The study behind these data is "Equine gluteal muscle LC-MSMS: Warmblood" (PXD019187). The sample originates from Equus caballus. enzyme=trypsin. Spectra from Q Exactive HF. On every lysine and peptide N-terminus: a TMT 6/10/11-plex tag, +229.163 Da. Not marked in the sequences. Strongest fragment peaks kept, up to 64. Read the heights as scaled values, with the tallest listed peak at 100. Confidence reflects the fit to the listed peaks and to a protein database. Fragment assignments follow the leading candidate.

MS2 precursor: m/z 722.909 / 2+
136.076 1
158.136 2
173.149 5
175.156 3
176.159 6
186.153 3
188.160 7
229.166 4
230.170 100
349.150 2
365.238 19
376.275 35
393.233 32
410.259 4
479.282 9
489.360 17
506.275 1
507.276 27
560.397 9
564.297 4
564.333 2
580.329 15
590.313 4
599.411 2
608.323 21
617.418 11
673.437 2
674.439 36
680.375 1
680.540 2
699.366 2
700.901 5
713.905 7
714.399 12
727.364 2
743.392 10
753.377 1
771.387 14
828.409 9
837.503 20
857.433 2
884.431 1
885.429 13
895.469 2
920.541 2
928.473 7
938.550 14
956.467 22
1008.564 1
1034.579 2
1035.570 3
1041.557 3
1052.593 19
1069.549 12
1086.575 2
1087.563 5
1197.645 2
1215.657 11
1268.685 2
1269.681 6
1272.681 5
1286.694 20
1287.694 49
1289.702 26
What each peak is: y1 at 376.275; y2 at 489.360; y3 at 560.397; y4 at 617.418; y5 at 674.439; y6 at 837.503; y7 at 938.550; y8 at 1052.593; b1 at 393.233; b2 at 507.276; b3 at 608.323; b4 at 771.387; b5 at 828.409; b6 at 885.429; b7 at 956.467; b8 at 1069.549; y4-H2O at 599.411; y7-H2O at 920.541; y8-H2O at 1034.579; y8-NH3 at 1035.570; b3-H2O at 590.313; b4-H2O at 753.377; a1 at 365.238; a2 at 479.282; a3 at 580.329; a4 at 743.392; a6 at 857.433; a7 at 928.473; a8 at 1041.557; precursor-H2O^2 at 713.905; precursor-NH3^2 at 714.399; int(YGGA) at 349.150; immonium Y at 136.076; cleaved tag at 230.170
Putative peptide: YNTYGGALK, secure
Elemental formula: C61[13C]8H107N13[15N]2O18 | Matched intensity: 73% | Backbone bonds with an ion: 8 of 8 | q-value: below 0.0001 | Precursor neutral mass: 1443.803 Da | Order not shown by the fragments: none